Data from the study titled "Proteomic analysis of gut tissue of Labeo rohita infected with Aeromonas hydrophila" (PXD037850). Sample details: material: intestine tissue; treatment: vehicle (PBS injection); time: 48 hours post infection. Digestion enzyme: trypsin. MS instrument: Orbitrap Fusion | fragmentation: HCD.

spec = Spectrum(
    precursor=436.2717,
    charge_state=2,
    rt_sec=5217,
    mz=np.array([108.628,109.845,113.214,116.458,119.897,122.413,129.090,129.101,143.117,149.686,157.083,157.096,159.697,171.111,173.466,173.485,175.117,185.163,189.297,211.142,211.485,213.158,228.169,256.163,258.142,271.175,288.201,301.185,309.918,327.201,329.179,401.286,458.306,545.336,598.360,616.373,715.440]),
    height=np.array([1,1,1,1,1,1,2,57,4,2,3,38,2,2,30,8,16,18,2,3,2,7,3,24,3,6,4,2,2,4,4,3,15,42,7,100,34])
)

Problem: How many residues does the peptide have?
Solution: Its length is 8 residues.

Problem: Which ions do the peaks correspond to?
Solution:
m/z 175.117: y1
m/z 288.201: y2
m/z 401.286: y3
m/z 458.306: y4
m/z 545.336: y5
m/z 616.373: y6
m/z 715.440: y7
m/z 157.096: b1
m/z 256.163: b2
m/z 327.201: b3
m/z 271.175: y2-NH3
m/z 598.360: y6-H2O
m/z 129.101: a1
m/z 228.169: a2
m/z 143.117: int. VA-CO
m/z 171.111: int. VA
m/z 258.142: int. VAS
m/z 329.179: int. ASGL

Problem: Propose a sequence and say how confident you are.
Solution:
* (+43.01)-LVASGLLR (prob. 90%)

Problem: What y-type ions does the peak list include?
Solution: y1, y2, y3, y4, y5, y6 and y7.

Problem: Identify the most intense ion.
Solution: Identity of m/z 616.373: y6 - the last 6 residues (ASGLLR), charge 1+.